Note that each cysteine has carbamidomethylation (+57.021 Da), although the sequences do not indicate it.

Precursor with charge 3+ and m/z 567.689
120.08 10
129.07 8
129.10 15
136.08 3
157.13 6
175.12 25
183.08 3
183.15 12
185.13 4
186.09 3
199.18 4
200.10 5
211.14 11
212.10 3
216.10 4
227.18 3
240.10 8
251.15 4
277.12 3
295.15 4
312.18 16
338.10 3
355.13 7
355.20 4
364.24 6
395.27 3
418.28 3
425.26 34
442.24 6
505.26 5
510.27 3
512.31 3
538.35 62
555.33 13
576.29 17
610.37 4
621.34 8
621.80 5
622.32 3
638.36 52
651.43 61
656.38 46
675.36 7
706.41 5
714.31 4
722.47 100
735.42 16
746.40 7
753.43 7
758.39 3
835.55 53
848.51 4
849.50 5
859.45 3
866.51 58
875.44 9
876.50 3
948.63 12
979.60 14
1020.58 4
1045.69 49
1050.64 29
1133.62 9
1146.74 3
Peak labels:
m/z 175.12: y1
m/z 312.18: y2
m/z 425.26: y3
m/z 538.35: y4
m/z 651.43: y5
m/z 722.47: y6
m/z 835.55: y7
m/z 418.28: y7++
m/z 948.63: y8
m/z 1045.69: y9
m/z 1146.74: y10
m/z 442.24: b4
m/z 555.33: b5
m/z 656.38: b6
m/z 753.43: b7
m/z 866.51: b8
m/z 979.60: b9
m/z 1050.64: b10
m/z 295.15: y2-NH3
m/z 638.36: b6-H2O
m/z 735.42: b7-H2O
m/z 157.13: int LA-CO
m/z 183.15: int PL-CO
m/z 185.13: int LA
m/z 186.09: int AN
m/z 199.18: int LL-CO
m/z 200.10: int QA
m/z 211.14: int PL
m/z 227.18: int LL
m/z 364.24: int LLH
m/z 395.27: int PLLA
Top hit: KQANLTPLLAILLHR
Confidence: 99%
Next best: none
Matched intensity: 79%
Cleavages seen: 11 of 14
Source protein: DNA-binding protein YbiB (ybiB, A0A7H8UJ02)
Neutral mass: 1700.045 Da
Order not fixed by the main ion series: K1-N4

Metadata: Sample: Enterobacter cloacae. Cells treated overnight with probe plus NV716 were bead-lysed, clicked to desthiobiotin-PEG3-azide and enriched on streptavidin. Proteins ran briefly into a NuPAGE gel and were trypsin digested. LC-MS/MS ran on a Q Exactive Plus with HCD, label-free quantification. Protease for the digest: trypsin. The instrument in this experiment was Q Exactive Plus. Multiply charged fragments may be listed at their singly charged m/z, since the data were charge-deconvoluted.